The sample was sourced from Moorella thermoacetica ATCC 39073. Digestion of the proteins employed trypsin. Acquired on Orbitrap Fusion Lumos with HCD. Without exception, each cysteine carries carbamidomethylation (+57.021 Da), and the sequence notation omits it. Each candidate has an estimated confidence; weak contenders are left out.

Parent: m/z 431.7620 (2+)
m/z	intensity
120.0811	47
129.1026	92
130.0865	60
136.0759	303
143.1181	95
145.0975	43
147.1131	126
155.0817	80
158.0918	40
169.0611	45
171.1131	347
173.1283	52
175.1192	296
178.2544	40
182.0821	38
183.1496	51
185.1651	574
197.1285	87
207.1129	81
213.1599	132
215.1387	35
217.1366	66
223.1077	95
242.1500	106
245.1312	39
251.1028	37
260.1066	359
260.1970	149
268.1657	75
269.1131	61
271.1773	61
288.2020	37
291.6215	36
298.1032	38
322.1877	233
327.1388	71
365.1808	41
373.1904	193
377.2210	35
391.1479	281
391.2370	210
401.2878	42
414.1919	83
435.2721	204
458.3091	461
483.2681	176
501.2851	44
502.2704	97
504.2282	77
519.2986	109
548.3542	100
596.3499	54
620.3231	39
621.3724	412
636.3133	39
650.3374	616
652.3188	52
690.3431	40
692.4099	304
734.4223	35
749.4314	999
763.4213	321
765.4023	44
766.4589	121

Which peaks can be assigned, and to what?
175.1192: y1 +R
288.2020: y2 +I
401.2878: y3 +L
458.3091: y4 +G
621.3724: y5 +Y
692.4099: y6 +A
749.4314: y7 +G
171.1131: b2 +LG
242.1500: b3 +A
158.0918: y1-NH3
271.1773: y2-NH3
143.1181: a2
136.0759: imm Y

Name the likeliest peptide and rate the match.
LGAYGLIR (firm)
Likely co-fragmented peptide: VLMQMLK (2+, m/z 431.75): y1 147.1131, b2 213.1599, y2 260.1970, y3 391.2370, y4 519.2986, y5 650.3374, y6 763.4213